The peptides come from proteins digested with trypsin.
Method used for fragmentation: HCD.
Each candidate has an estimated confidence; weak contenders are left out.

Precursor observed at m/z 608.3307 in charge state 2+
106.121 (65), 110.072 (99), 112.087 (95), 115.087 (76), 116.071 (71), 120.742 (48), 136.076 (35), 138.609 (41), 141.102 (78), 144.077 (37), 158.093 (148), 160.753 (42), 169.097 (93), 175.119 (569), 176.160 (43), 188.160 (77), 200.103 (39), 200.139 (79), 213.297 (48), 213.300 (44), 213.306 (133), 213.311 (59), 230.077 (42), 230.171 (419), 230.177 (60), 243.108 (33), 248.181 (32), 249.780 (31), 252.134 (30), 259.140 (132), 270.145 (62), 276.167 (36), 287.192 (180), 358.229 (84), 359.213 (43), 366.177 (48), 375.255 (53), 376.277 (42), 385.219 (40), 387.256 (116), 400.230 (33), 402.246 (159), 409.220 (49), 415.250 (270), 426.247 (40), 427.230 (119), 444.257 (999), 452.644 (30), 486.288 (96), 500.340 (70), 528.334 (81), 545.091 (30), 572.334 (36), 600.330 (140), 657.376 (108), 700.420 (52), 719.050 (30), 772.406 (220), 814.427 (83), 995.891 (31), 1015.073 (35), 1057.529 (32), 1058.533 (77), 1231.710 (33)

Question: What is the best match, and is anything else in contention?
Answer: (+229.16)-GQIEDPATR
Confidence: 99%

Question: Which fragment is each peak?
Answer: y1 at 175.119, y2 at 276.167, y4 at 444.257, b1 at 287.192, b2 at 415.250, b3 at 528.334, b4 at 657.376, b5 at 772.406, y1-NH3 at 158.093, y2-NH3 at 259.140, y4-H2O at 426.247, y4-NH3 at 427.230, a2 at 387.256, a3 at 500.340, int. PA-CO at 141.102, int. PA at 169.097, int. PAT-H2O at 252.134, int. PAT at 270.145, immonium R-NH3 at 112.087, cleaved tag at 230.171

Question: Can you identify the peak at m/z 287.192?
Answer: m/z 287.192 is b1: the first residue (G), charge 1+.